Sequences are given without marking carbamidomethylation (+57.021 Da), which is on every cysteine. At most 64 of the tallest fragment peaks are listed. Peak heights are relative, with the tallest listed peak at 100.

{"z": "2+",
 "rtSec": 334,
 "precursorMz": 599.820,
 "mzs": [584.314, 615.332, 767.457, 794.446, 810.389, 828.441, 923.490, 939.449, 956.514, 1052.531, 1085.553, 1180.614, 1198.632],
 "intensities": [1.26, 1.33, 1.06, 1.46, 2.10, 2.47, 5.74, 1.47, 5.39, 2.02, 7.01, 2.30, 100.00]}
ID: IEQGRPLEEK
Conf.: secure
Molecular formula: C51H87N15O18
Theoretical neutral mass: 1197.6354 Da
Matched intensity: 93%
Cleavages seen: 6 of 9
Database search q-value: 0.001
Protein: Septin-type G domain-containing protein (PDIGIT_LOCUS218, A0A9W4TZ78)
Residues: 418-427
Organism: Periconia digitata
Residues whose order the peaks leave open: Q3-R5, P6-L7
Labelled peaks:
mz,ion
1198.632,precursor
1085.553,y9
923.490,b8
956.514,y8
1052.531,b9
794.446,b7
615.332,y5
584.314,b5

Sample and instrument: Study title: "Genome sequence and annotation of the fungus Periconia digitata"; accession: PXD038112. The sample is from Periconia digitata. The sample: strain: Y3 (CNCM I-4278); material: mycelium. Protein cleavage by trypsin. Run on timsTOF Pro.